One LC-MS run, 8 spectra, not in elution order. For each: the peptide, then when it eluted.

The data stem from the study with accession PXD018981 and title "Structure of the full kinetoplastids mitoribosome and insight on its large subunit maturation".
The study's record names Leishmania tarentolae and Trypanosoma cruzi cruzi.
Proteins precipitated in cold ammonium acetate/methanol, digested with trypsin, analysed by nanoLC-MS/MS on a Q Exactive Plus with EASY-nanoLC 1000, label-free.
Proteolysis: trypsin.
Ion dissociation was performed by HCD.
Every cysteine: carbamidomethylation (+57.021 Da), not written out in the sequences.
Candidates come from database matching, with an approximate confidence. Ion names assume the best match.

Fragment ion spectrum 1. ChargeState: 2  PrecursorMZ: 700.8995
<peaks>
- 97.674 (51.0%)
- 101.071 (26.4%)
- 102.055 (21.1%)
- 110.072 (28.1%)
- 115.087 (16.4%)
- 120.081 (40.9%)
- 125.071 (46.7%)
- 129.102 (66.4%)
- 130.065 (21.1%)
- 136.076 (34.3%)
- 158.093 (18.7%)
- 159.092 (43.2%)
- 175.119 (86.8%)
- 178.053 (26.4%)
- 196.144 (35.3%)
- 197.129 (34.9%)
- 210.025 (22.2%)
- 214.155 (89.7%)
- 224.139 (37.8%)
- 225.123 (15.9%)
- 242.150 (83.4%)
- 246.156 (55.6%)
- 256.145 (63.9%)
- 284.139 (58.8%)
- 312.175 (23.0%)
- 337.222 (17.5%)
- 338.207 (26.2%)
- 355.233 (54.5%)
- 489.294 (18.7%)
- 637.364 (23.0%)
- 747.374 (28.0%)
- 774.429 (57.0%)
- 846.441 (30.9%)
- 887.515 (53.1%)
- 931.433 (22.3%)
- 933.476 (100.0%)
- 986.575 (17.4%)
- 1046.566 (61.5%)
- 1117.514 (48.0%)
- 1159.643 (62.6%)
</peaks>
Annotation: y3+ (489.294), y5+ (747.374), y6+ (846.441), y7+ (933.476), y8+ (1046.566), y9+ (1159.643), b2+ (242.150), b3+ (355.233), y1-H2O+ (129.102), b2-H2O+ (224.139), b2-NH3+ (225.123), b3-H2O+ (337.222), b3-NH3+ (338.207), a1+ (101.071), a2+ (214.155), imm. E (102.055), imm. W (159.092)
First choice: QLLLSVEEWRK
Certainty: 0.99
Recorded at 105.5 min

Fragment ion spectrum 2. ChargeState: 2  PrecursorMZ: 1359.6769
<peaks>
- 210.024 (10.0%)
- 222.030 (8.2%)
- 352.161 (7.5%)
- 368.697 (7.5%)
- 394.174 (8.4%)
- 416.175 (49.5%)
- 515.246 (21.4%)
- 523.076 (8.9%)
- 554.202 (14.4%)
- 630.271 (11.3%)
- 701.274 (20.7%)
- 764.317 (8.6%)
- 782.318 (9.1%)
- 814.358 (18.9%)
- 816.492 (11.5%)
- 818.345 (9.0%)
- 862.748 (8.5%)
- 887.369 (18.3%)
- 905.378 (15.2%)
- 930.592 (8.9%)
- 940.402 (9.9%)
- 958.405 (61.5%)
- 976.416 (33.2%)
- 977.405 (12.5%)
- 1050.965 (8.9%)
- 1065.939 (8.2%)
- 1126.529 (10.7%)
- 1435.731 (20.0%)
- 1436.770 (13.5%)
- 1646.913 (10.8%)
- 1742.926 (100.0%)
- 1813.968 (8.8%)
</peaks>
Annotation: y3+ (394.174), y4+ (554.202), y5+ (701.274), y6+ (814.358), y9+ (1126.529), y12+ (1435.731), y15+ (1742.926), y16+ (1813.968), b3+ (416.175), b4+ (515.246), b5+ (630.271), b7+ (818.345), b8+ (905.378), b9+ (976.416), b8-H2O+ (887.369), b9-H2O+ (958.405), internal HVD (352.161)
First choice: FMHVDSTSAPPLPLVQAILFCCSK
Certainty: 0.99
Recorded at 138.6 min

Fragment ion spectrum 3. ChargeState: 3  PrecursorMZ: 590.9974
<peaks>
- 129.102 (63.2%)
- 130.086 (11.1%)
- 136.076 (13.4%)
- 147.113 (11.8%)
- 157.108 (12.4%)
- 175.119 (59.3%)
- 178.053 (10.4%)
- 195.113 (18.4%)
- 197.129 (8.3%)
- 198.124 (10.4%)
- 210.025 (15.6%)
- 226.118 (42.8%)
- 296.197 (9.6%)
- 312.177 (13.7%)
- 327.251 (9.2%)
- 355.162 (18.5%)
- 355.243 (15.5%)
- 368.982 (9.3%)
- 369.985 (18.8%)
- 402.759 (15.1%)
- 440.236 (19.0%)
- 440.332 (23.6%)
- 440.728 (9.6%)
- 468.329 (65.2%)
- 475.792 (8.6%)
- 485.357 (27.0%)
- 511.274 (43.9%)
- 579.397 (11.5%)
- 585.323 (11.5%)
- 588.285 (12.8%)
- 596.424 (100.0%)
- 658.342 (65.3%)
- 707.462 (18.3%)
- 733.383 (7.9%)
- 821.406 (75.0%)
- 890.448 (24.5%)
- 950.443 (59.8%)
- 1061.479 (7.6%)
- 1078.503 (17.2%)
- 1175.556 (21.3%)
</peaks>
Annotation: y1+ (175.119), y2+ (312.177), y3+ (440.236), y4+ (511.274), y5+ (658.342), y6+ (821.406), y7+ (950.443), y8+ (1078.503), y9+ (1175.556), y9++ (588.285), b3+ (355.243), b4+ (468.329), b5+ (596.424), b8++ (475.792), y1-H2O+ (157.108), y8-NH3+ (1061.479), b5-NH3+ (579.397), b7-NH3++ (402.759), a3+ (327.251), a4+ (440.332), precursor-NH3+++ (585.323), internal PQ-CO (198.124), internal PQ (226.118), internal PQE (355.162), imm. Y (136.076)
First choice: RVVLKPQEYFAQHR
Certainty: 0.99
Recorded at 73.1 min

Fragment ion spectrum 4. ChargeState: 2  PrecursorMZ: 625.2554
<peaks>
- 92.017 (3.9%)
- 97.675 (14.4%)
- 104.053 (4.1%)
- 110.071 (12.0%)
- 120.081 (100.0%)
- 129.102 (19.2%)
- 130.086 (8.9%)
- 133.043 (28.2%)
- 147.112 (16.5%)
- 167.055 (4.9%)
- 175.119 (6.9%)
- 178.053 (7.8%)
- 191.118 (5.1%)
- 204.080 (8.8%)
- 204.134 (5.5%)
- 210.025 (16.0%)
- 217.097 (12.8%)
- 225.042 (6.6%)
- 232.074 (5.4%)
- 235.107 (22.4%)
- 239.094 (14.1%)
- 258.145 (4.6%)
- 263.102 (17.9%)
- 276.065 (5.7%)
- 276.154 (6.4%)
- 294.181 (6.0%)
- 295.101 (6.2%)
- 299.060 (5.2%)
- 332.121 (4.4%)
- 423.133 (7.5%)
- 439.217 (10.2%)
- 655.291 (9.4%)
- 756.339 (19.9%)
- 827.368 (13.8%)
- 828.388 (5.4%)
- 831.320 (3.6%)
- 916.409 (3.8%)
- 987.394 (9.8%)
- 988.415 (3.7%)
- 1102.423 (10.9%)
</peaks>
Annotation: y1+ (147.112), y2+ (276.154), y3+ (439.217), y5+ (655.291), y6+ (756.339), y7+ (827.368), y9+ (1102.423), b2+ (263.102), b3+ (423.133), y1-H2O+ (129.102), y1-NH3+ (130.086), y2-H2O+ (258.145), a2+ (235.107), internal CA-CO (204.080), internal CA (232.074), internal DC (276.065), imm. F (120.081), imm. C(cam) (133.043)
First choice: FDCATTDYEK
Certainty: 0.99
Recorded at 56.9 min

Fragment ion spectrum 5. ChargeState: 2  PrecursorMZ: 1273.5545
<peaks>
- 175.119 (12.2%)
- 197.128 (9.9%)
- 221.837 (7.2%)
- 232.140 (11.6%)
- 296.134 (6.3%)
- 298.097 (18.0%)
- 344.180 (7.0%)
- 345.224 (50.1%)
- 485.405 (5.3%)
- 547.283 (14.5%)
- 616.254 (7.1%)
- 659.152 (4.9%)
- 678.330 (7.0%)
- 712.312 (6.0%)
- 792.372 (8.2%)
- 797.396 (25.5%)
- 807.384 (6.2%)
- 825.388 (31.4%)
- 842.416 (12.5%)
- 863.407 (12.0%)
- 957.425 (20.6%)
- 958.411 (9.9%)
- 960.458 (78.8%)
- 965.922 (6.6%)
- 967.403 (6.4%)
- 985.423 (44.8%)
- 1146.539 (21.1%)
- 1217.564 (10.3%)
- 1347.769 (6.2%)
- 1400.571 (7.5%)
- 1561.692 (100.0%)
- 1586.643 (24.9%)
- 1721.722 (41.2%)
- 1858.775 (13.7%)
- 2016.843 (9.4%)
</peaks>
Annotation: y1+ (175.119), y2+ (232.140), y3+ (345.224), y5+ (547.283), y6+ (678.330), y7+ (792.372), y8+ (863.407), y9+ (960.458), y10+ (1146.539), y11+ (1217.564), y14+ (1561.692), y15+ (1721.722), y16+ (1858.775), y18+ (2016.843), b3+ (344.180), b7+ (825.388), b8+ (985.423), b12+ (1400.571), b13+ (1586.643), b2-H2O+ (197.128), b7-H2O+ (807.384), b8-H2O+ (967.403), a7+ (797.396), a8+ (957.425), internal SAH (296.134), internal HC (298.097)
First choice: ITEWSAHCPSCAWPANMSDIGR
Certainty: 0.99
Recorded at 116.8 min

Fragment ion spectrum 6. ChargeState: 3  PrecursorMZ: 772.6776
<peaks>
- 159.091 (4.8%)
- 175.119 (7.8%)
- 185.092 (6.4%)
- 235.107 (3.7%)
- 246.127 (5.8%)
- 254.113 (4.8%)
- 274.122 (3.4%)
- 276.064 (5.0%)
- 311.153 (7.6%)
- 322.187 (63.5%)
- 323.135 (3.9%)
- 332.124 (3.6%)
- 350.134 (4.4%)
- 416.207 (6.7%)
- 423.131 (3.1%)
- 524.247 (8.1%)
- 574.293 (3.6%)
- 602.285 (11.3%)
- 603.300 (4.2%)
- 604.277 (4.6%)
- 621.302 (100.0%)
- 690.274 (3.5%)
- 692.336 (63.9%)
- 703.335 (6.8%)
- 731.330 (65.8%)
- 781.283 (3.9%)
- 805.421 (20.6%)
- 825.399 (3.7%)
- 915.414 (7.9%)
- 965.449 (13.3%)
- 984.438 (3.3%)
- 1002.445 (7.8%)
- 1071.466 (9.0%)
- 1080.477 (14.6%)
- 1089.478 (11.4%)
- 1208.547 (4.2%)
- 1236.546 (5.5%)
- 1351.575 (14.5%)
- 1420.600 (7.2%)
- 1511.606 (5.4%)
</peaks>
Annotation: y1+ (175.119), y2+ (322.187), y4+ (524.247), y5+ (621.302), y5++ (311.153), y6+ (692.336), y7+ (805.421), y8+ (965.449), y9+ (1080.477), b3+ (416.207), b4+ (602.285), b5+ (731.330), b7+ (915.414), b8+ (1002.445), b9+ (1089.478), b10+ (1236.546), b11+ (1351.575), b12+ (1511.606), b18++ (1071.466), y4-NH3++ (254.113), y5-NH3+ (604.277), b8-H2O+ (984.438), a4+ (574.293), a5+ (703.335), a10+ (1208.547), internal PS (185.092), internal SF (235.107), internal CL-CO (246.127), internal CL (274.122), internal DC (276.064), internal SFD-H2O (332.124), internal SFD (350.134), internal FDC (423.131), imm. W (159.091)
First choice: RMQWEPSSSFDCLAPSDFR
Certainty: 0.99
Recorded at 128.3 min

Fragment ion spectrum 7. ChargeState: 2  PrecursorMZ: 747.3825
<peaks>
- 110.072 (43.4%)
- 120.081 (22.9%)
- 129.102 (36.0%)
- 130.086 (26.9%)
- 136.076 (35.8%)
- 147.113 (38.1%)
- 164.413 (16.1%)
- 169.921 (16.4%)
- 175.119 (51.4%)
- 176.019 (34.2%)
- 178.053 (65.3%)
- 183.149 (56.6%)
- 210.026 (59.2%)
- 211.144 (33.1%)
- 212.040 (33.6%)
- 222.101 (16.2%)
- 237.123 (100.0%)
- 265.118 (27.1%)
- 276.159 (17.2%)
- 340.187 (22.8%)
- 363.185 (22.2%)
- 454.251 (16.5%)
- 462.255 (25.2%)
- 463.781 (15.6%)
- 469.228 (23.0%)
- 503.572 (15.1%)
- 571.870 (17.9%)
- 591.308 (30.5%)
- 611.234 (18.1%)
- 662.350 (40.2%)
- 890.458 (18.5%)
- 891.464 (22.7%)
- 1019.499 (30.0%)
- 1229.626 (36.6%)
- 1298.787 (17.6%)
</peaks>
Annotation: y1+ (175.119), y4+ (454.251), y5+ (591.308), y6+ (662.350), y8+ (890.458), y9+ (1019.499), y11+ (1229.626), b2+ (265.118), a2+ (237.123), internal PLE (340.187), internal PLEE (469.228), imm. H (110.072), imm. Y (136.076)
First choice: TYPLEEVAHAHAR
Certainty: 0.99
Recorded at 66.7 min

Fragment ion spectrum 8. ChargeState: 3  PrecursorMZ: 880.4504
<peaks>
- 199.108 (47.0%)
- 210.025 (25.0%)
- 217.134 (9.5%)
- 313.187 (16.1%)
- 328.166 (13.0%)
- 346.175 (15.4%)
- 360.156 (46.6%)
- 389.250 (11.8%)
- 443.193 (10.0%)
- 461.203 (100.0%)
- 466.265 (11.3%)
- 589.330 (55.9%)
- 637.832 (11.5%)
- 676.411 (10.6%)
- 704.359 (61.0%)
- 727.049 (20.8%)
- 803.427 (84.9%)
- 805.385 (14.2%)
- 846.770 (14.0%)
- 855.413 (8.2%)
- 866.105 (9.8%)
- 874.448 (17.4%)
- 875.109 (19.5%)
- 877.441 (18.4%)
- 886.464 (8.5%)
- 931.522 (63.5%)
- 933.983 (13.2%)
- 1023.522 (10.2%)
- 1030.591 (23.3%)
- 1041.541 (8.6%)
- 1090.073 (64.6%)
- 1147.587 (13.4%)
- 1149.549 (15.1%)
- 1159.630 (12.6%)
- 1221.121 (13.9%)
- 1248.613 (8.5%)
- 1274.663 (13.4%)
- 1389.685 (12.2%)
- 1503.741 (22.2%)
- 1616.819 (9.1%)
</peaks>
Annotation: y3+ (389.250), y5+ (589.330), y6+ (704.359), y7+ (803.427), y8+ (931.522), y8++ (466.265), y9+ (1030.591), y10+ (1159.630), y11+ (1274.663), y11++ (637.832), y12+ (1389.685), y13+ (1503.741), y14+ (1616.819), y15++ (877.441), y16++ (933.983), y18++ (1041.541), y19++ (1090.073), y20++ (1147.587), y21++ (1221.121), y22+++ (846.770), b2+ (199.108), b3+ (346.175), b4+ (461.203), b8+ (886.464), b9+ (1023.522), b14++ (805.385), b3-H2O+ (328.166), b4-H2O+ (443.193), precursor-H2O+++ (874.448), internal PSK (313.187), internal PFD (360.156), internal PSKLHL (676.411)
First choice: TPFDPSKLHLNDDEVKVDAETLR
Certainty: 0.99
Recorded at 112.6 min